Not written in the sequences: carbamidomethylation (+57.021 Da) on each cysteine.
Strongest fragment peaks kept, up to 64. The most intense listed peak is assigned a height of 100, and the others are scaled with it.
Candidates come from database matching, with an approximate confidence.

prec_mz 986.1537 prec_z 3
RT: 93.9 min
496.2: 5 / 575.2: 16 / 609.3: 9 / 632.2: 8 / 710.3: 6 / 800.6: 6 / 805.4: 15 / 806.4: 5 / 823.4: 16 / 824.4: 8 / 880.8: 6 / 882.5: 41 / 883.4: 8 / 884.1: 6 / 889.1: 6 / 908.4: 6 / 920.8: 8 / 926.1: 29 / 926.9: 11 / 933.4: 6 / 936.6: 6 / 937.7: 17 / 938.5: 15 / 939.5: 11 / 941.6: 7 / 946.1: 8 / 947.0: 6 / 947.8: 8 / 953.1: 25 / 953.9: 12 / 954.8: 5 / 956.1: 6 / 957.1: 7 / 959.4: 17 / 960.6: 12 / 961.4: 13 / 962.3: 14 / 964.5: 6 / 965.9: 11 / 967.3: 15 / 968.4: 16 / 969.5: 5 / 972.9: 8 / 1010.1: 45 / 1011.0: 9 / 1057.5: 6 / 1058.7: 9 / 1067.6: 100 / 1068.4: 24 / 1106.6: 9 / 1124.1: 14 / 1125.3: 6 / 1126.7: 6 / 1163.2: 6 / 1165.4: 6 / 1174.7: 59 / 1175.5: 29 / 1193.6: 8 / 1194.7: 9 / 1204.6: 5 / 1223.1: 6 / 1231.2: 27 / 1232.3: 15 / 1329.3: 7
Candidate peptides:
1. ADLPVITIDPASPQS(ph)PESVDLVNEELK | likely
2. ADLPVITIDPASPQSPES(ph)VDLVNEELK | long shot
Positional isomers that this scan does not fully resolve.
Protein: Sodium/hydrogen exchanger 1 (Slc9a1, Q61165)
Taxon: Mus musculus
Peak annotations for the first candidate: 496.2 (b5); 609.3 (b6); 632.2 (y5); 710.3 (b7); 805.4 (b8-H2O); 806.4 (b8-H2O isotope); 823.4 (b8); 824.4 (b8 isotope); 882.5 (y15++); 926.1 (y16++); 959.4 (y8); 960.6 (y8 isotope); 961.4 (y17++); 1010.1 (y18++); 1058.7 (y9); 1067.6 (y19++); 1106.6 (b11); 1124.1 (y20++); 1163.2 (b22++); 1174.7 (y21++); 1193.6 (b12); 1231.2 (y22++); 1329.3 (y24++)

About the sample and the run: Sample organism: Mus musculus. Sample conditions: material: hippocampus; time: 9 months of age; extract: TiO2-enriched phosphopeptides. Enzymatic digestion was performed using trypsin. Recorded with CID fragmentation (instrument: LTQ Orbitrap Elite). Fragments were measured at unit resolution, so match them within 0.5 m/z.